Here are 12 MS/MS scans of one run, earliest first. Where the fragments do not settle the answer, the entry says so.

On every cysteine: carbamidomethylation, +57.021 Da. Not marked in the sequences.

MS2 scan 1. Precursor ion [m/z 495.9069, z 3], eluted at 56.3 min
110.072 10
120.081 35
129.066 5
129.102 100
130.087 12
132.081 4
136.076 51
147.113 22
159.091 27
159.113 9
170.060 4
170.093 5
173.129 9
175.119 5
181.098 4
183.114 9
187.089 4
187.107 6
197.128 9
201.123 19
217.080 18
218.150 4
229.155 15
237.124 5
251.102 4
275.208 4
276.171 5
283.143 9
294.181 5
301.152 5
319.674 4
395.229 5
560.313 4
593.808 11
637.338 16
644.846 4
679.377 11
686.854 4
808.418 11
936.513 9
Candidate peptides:
1. QPLEHPSCGSVFK (0.50)
Annotated peaks: 129.102 -> y1-H2O | 120.081 -> Imm-F | 147.113 -> y1 | 130.087 -> y1-NH3 | 110.072 -> Imm-H | 197.128 -> y3²⁺ | 276.171 -> y2-H2O | 294.181 -> y2

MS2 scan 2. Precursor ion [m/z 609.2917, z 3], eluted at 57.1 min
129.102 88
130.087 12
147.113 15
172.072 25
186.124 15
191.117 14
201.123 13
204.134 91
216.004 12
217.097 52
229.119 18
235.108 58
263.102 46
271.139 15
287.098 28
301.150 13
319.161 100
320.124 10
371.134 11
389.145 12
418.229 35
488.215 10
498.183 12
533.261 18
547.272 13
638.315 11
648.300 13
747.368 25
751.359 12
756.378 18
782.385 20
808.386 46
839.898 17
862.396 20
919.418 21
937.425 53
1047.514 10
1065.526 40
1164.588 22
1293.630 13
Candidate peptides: none found

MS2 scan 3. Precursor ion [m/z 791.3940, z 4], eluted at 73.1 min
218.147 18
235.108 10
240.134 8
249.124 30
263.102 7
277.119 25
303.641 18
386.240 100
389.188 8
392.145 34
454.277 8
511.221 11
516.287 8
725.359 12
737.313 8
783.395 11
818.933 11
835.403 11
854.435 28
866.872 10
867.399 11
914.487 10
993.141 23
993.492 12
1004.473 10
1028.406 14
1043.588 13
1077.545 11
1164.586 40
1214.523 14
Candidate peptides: no confident match

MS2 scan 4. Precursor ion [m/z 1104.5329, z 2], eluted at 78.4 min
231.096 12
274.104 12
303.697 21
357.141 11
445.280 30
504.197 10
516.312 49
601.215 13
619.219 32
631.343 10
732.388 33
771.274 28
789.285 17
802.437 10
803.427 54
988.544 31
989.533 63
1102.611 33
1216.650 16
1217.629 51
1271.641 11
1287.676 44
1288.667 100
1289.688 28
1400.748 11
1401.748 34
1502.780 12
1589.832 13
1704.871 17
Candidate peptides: no peptide assigned

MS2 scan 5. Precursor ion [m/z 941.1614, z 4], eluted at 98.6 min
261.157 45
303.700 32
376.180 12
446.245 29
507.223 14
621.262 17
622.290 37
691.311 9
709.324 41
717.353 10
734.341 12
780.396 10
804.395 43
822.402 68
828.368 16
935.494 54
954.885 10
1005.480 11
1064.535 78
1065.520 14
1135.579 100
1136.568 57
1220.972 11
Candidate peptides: none found

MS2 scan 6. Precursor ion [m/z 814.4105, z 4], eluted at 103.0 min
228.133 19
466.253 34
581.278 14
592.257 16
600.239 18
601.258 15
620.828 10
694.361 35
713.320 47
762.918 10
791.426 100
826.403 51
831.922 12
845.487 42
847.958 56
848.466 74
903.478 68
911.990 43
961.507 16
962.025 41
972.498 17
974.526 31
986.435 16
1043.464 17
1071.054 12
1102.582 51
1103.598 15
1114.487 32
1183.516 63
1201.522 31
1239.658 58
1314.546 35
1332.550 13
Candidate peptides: no reliable match

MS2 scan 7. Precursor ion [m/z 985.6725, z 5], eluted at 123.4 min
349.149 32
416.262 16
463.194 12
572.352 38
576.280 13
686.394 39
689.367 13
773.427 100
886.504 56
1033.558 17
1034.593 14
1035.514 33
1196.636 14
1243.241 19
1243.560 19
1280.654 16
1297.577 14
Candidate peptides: no reliable match

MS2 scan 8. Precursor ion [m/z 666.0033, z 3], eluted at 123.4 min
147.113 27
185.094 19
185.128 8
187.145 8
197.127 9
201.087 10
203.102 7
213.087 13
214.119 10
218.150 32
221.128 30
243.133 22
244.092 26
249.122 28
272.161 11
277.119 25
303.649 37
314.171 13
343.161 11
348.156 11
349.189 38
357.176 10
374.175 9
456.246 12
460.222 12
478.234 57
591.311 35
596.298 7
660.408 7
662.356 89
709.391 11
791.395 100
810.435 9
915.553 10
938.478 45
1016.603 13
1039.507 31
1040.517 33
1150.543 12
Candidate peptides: not identified

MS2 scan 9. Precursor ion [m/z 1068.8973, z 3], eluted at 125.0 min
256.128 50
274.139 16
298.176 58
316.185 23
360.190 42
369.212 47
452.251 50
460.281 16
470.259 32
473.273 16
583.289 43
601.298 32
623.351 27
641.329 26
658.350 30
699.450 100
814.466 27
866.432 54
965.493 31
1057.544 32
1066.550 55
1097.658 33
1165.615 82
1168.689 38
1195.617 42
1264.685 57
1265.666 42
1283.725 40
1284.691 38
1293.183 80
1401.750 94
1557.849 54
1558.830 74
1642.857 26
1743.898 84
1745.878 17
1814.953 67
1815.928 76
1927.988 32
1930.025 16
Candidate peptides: no reliable match
A peptide near this m/z would explain some peaks: TLTATMPVYLNALAGEGVHVVTVNEYLATR, 3+, precursor 1068.56. Ions: 316.185 -> b3 | 623.351 -> y5 | 866.432 -> y7 | 1066.550 -> y9 | 1165.615 -> y10 | 1264.685 -> y11 | 1401.750 -> y12 | 1743.898 -> y16

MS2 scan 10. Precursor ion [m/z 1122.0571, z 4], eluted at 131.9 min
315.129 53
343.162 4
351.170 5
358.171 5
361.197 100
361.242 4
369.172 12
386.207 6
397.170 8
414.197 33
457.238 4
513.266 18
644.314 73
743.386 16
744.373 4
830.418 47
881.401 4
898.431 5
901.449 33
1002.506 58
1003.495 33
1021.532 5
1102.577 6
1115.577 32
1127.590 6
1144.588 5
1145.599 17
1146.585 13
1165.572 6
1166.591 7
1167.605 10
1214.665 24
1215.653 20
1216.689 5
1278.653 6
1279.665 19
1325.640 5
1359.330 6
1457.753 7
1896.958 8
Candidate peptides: not identified

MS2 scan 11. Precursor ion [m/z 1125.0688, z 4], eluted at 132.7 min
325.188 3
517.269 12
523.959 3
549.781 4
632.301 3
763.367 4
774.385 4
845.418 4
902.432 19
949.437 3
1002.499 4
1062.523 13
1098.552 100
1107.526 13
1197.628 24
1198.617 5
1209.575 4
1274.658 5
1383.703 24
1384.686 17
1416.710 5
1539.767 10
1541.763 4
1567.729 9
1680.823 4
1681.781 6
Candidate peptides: none found

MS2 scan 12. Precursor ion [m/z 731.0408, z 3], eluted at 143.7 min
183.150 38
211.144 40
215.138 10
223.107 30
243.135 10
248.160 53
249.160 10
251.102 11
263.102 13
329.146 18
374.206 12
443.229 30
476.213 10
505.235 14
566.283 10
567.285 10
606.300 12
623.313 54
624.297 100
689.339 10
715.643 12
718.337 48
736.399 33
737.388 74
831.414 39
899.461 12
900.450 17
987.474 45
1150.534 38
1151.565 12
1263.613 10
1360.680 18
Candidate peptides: no reliable match

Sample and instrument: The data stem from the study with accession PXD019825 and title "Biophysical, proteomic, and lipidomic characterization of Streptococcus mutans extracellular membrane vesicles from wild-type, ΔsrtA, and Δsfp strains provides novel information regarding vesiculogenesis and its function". Material from Streptococcus mutans serotype C was analysed. The sample: material: cytoplasmic membrane; medium: Terleckyj defined medium; genotype: sfp deletion. Enzyme: trypsin. MS instrument: Q Exactive HF.